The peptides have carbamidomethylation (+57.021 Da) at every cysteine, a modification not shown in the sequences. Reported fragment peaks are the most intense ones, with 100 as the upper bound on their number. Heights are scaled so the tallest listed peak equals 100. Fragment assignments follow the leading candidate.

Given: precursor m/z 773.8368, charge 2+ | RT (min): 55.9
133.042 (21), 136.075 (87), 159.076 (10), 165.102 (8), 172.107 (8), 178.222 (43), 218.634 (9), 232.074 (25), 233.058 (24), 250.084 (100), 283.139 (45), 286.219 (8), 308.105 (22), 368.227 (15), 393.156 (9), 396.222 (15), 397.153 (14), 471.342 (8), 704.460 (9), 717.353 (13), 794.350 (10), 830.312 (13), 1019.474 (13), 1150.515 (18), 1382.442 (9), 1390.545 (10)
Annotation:
- y2 +CA, 250.084
- y3 +F, 397.153
- y7, 830.312
- b2 +SA, 159.076
- b7, 717.353
- b10 +TSN, 1019.474
- b11 +M, 1150.515
- y2-H2O, 232.074
- internal PGQ, 283.139
- internal FC, 308.105
- internal NMF, 393.156
- internal PGQI, 396.222
- immonium C(cam), 133.042
- immonium Y, 136.075
Top hit: SAYPGQITSNMFCA
Match probability: 90%
Other candidates: none close
PTMs: only the fixed ones
Formula: C66H99N17O22S2
Calculated monoisotopic mass: 1545.6592 Da
Precursor mass error: -0.1 ppm
Explained intensity: 72%
Bond coverage: 5 of 13
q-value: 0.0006
Protein match: Serine protease 1 (PRSS1, P00760)
Taxon: Bos taurus
Observed mass: 1545.659 Da
Cleavage: one end was not made by the enzyme

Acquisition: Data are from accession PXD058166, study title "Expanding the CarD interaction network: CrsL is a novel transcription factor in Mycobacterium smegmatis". Origin (species): Mycolicibacterium smegmatis. Recorded for this sample: material: cells; genotype: CarD-FLAG; treatment: anhydrotetracycline induction; dose: 1 ng/mL anhydrotetracycline; time: exponential phase (6 h); medium: Middlebrook 7H9 with 0.2% glycerol and 0.05% Tween 80; extract: anti-FLAG immunoprecipitation eluate. Peptides were produced with trypsin as the protease. Instrument used: Orbitrap Fusion Lumos. Fragmentation used: HCD.